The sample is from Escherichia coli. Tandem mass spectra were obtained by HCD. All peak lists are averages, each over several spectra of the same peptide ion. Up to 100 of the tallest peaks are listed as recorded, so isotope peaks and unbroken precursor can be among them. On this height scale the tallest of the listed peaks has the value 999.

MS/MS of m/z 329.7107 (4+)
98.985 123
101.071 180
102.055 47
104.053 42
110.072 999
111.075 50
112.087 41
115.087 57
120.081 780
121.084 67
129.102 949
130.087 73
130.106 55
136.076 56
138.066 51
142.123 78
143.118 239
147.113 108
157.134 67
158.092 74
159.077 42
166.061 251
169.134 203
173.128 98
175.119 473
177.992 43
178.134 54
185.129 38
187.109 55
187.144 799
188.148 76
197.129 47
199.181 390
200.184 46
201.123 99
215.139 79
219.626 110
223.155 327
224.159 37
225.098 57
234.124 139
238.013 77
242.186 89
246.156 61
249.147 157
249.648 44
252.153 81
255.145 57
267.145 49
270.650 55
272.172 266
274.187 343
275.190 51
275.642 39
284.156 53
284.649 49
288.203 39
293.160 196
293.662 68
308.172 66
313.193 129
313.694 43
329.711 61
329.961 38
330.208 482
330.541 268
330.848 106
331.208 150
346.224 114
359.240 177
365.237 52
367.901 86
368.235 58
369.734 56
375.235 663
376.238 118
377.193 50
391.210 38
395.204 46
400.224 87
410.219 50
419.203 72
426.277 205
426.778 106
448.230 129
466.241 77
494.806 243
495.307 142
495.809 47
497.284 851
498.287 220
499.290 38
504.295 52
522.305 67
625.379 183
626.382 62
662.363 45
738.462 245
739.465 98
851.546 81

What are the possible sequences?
{"TIIHLLKPQPR": "99%"}

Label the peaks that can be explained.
{"101.07": "imm Q", "110.07": "imm H", "111.08": "imm H 13C", "112.09": "imm R-NH3", "158.09": "y(1)-NH3+", "175.12": "y(1)+", "187.14": "a(2)+", "188.15": "a(2)+ 13C", "197.13": "b(2)-H2O+", "215.14": "b(2)+", "249.15": "y(4)++", "249.65": "y(4)++ 13C", "255.15": "y(2)-NH3+", "272.17": "y(2)+", "313.19": "y(5)++", "313.69": "y(5)++ 13C", "329.71": "precursor++++", "329.96": "precursor++++ 13C", "367.90": "y(9)+++", "368.24": "y(9)+++ 13C", "369.73": "y(6)++", "426.28": "y(7)++", "426.78": "y(7)++ 13C", "494.81": "y(8)++", "495.31": "y(8)++ 13C", "495.81": "y(8)++ 13C2", "497.28": "y(4)+", "498.29": "y(4)+ 13C", "499.29": "y(4)+ 13C2", "625.38": "y(5)+", "626.38": "y(5)+ 13C", "738.46": "y(6)+", "739.47": "y(6)+ 13C", "851.55": "y(7)+"}

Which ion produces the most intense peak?
m/z 110.072 = imm H; the immonium ion of histidine.

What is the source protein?
Type I restriction enzyme EcoKI methylase subunit (hsdM, P08957), residues 158 to 168.

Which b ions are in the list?
b2.

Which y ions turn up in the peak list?
y1, y2, y4, y5, y6, y7, y8 and y9.